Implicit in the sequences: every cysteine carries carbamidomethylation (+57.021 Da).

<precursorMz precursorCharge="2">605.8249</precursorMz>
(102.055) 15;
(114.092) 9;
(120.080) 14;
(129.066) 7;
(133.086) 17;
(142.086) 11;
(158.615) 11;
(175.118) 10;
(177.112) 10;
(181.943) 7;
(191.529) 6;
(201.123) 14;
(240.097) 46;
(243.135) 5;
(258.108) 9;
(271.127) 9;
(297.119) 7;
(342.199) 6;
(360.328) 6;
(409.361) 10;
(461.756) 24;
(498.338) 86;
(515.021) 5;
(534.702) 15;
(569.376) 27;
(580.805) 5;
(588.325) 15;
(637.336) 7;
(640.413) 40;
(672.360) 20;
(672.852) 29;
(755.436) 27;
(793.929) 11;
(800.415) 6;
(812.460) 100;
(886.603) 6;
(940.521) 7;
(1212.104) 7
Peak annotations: 175.118 [y1+] | 498.338 [y4+] | 569.376 [y5+] | 640.413 [y6+] | 755.436 [y7+] | 812.460 [y8+] | 940.521 [y9+] | 142.086 [b1+] | 271.127 [b2+] | 461.756 [y9-H2O++] | 114.092 [a1+] | 243.135 [a2+] | 240.097 [int. EQ-H2O] | 258.108 [int. EQ] | 102.055 [immonium E]
Suggested sequence: [Acetyl]-VEQGDAAPLLR
Confidence: 99%
Calculated mass: 1209.6354 Da
Backbone bonds with an ion: 8 of 10
Taxon: Homo sapiens
Residues the ladder does not order: P8-L10

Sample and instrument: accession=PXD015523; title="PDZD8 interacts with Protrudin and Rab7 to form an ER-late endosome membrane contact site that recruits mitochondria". The sample was sourced from Homo sapiens. DSP-crosslinked HCT116 lysates; antibody pull-down on protein G magnetic beads, on-column trypsin digestion, C18 StageTips; 50 cm PepMap column, 140 min gradient, Q Exactive Plus, data-dependent top-10 HCD; MaxQuant/Andromeda peak lists. Sample conditions: strain: HCT116; material: cells; treatment: DSP crosslinking; extract: immunoprecipitation, on-bead tryptic digest. For digestion, trypsin was used. Which instrument? Q Exactive Plus. Peaks come from MaxQuant's processed lists, in which most multiply charged fragments are given as 1+.